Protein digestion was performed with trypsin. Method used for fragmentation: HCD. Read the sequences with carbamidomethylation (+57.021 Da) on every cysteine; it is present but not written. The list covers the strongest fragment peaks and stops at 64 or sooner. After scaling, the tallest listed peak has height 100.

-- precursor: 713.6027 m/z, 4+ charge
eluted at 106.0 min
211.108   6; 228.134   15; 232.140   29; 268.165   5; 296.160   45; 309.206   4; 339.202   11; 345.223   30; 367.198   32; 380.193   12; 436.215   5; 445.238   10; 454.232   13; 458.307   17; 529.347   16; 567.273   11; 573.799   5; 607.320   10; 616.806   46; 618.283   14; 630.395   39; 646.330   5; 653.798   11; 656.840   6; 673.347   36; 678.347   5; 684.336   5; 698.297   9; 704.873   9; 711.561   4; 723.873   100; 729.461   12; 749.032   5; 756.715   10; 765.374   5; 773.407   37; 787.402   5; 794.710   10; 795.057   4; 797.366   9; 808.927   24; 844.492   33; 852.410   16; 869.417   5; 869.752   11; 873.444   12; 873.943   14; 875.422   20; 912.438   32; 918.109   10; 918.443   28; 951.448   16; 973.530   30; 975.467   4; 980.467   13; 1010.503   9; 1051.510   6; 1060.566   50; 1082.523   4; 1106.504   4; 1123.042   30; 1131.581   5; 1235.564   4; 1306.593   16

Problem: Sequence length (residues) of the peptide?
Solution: It has 25 residues.

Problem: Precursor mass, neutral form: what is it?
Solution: The expression (m/z − 1.00728) × 4 evaluates to 2850.382 Da.

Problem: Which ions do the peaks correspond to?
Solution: 232.140 is y2, 345.223 is y3, 445.238 is y7^2, 567.273 is y9^2, 616.806 is y10^2, 673.347 is y11^2, 723.873 is y12^2, 773.407 is y13^2, 808.927 is y14^2, 873.444 is y15^2, 1123.042 is y20^2, 749.032 is y20^3, 794.710 is y21^3, 875.422 is y23^3, 918.109 is y24^3, 228.134 is b2, 607.320 is b5, 1106.504 is b10, 1235.564 is b11, 618.283 is b11^2, 1306.593 is b12, 653.798 is b12^2, 211.108 is b2-NH3, 380.193 is ELH internal, 873.943 is y15^2 13C, 918.443 is y24^3 13C

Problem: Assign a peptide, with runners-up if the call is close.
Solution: VQELHPESGEEAVTLVEDMQRELGR
P(correct): 0.99
Other contenders: none found

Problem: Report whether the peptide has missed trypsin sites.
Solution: 1, on the C-terminal side of R21.

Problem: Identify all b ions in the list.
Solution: b2, b5, b10, b11 and b12.